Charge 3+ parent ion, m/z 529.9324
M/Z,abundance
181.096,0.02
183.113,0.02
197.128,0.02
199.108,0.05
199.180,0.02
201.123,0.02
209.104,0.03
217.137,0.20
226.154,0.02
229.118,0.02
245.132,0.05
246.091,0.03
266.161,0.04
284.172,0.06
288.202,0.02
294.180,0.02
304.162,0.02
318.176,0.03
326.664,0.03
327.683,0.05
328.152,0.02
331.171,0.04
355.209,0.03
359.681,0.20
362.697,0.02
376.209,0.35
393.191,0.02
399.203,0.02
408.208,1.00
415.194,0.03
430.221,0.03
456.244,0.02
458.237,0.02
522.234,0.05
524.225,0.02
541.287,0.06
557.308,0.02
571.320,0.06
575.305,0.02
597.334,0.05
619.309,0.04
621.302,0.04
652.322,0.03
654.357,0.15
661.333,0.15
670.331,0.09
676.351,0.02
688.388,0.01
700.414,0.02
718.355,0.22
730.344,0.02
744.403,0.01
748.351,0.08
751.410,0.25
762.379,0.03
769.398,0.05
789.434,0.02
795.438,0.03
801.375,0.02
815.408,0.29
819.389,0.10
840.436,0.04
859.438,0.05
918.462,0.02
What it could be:
- KPTEYEAVEWAHK | 99%
PTMs: none
Error: +1.5 ppm
Backbone bonds with an ion: 10 of 12
Protein: Imidazole glycerol phosphate synthase subunit HisF (hisF, Q8KCB0)
Observed mass: 1586.775 Da
Residues whose order the peaks leave open: T3-E4, H12-K13
What each peak is: y2 +HK = 284.17 | y3 +A = 355.21 | y4 +W = 541.29 | y5 +E = 670.33 | y6 +V = 769.40 | y7 +A = 840.44 | y12^2 = 730.34 | b2 +KP = 226.15 | b4 +TE = 456.24 | b5 +Y = 619.31 | b6 +E = 748.35 | b7 +A = 819.39 | b8 +V = 918.46 | y2-H2O = 266.16 | y5-H2O = 652.32 | y5-H2O^2 = 326.66 | b7-H2O = 801.38
Likely also present: IMPPVEAM(+15.99)R (2+), giving b2 = 245.13 | y3 = 393.19 | y4 = 522.23 | y5 = 621.30 | y6 = 718.36 | y7 = 815.41

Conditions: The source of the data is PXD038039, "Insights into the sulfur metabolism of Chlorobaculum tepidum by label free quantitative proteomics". The biological material was derived from Chlorobaculum tepidum TLS. Experimental condition: material: whole cell lysate; time: 20 hours post incubation. Enzyme used for proteolysis: trypsin. Spectra were acquired by HCD fragmentation.